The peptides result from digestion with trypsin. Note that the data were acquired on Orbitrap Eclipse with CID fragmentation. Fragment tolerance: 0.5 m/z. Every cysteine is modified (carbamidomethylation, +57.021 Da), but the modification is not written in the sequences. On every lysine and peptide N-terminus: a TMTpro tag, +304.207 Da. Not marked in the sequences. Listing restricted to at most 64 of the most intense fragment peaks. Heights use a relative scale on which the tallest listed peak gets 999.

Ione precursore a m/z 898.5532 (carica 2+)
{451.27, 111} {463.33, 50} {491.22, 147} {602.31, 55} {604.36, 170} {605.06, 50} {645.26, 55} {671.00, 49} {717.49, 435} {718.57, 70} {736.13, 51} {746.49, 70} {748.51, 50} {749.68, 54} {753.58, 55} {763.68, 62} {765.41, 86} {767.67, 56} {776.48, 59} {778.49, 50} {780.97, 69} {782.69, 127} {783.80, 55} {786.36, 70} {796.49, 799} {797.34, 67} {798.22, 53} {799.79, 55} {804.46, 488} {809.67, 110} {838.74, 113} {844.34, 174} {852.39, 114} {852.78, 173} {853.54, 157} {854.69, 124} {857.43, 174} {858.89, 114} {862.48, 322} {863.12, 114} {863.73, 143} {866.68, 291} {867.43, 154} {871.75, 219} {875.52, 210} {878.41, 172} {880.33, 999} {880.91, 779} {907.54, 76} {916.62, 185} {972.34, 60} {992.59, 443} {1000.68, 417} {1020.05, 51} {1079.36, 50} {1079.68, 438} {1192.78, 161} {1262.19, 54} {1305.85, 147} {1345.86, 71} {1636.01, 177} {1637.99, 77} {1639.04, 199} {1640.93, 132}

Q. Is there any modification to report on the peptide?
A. No reportable modification.

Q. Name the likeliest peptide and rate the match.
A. WLLSPVPTFK
Probability: 99%

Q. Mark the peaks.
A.
y1 +K	451.27
y4 +PTF	796.49
y6 +PV	992.59
y7 +S	1079.68
y8 +L	1192.78
y9 +L	1305.85
b1 +W	491.22
b2 +L	604.36
b3 +L	717.49
b4 +S	804.46
b6 +PV	1000.68
b9 +PTF	1345.86
y4-H2O	778.49
b4-H2O	786.36
a1	463.33
a4	776.48
b3 isotope	718.57
y4 isotope	797.34